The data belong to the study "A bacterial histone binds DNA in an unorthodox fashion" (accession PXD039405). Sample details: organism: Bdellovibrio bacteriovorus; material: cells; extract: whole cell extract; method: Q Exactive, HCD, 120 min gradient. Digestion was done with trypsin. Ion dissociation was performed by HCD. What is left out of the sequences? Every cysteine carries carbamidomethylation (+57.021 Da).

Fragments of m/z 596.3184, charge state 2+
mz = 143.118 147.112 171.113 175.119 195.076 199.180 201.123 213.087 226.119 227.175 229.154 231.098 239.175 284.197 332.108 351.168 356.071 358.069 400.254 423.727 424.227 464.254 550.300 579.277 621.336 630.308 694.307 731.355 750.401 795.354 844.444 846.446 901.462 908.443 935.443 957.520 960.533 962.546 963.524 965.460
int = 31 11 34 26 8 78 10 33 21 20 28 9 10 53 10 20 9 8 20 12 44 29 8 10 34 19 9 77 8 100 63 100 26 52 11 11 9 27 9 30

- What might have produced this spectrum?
  1. GLIITDDLGM(ox)K [99%]

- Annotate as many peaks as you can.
  143.118: a2, 147.112: y1, 171.113: b2, 284.197: b3, 332.108: internal TDD, 351.168: y3, 400.254: y4-CH4SO, 464.254: y4, 579.277: y5, 630.308: y6-CH4SO, 694.307: y6, 731.355: y7-CH4SO, 795.354: y7, 844.444: y8-CH4SO, 908.443: y8, 957.520: y9-CH4SO